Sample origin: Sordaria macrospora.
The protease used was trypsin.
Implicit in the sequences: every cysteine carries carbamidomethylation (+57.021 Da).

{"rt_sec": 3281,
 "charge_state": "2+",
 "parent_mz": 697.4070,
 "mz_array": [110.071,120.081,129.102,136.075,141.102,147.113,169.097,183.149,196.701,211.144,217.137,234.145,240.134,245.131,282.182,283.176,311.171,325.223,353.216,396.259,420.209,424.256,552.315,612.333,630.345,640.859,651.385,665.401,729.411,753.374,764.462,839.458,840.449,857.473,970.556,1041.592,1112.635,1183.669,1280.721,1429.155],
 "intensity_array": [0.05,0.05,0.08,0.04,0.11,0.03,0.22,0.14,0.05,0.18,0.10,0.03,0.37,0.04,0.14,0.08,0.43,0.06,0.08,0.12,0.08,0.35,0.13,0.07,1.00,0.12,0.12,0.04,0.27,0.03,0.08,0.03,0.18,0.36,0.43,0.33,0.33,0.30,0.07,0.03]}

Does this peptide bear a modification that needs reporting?
None to report.

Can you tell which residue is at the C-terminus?
Lysine, K.

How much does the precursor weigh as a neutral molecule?
Neutral mass: 1392.799 Da; formula: (m/z − 1.00728) × 2.

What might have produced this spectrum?
IPAAAIQVPLGSEK (secure)

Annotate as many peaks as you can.
y1-H2O (129.102), internal PA-CO (141.102), y1 (147.113), internal PA (169.097), a2 (183.149), b2 (211.144), internal PAA (240.134), b3 (282.182), internal PAAA (311.171), a4 (325.223), b4 (353.216), a5 (396.259), y4 (420.209), b5 (424.256), internal PAAAIQ (552.315), y6-H2O (612.333), y6 (630.345), y13²⁺ (640.859), b7 (665.401), y7 (729.411), b8 (764.462), y8-H2O (839.458), y8-NH3 (840.449), y8 (857.473), y9 (970.556), y10 (1041.592), y11 (1112.635), y12 (1183.669), y13 (1280.721)

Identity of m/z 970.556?
m/z 970.556: y9, the last 9 residues (IQVPLGSEK), charge 1+.

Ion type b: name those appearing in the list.
b2, b3, b4, b5, b7 and b8.

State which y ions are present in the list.
y1, y4, y6, y7, y8, y9, y10, y11, y12 and y13.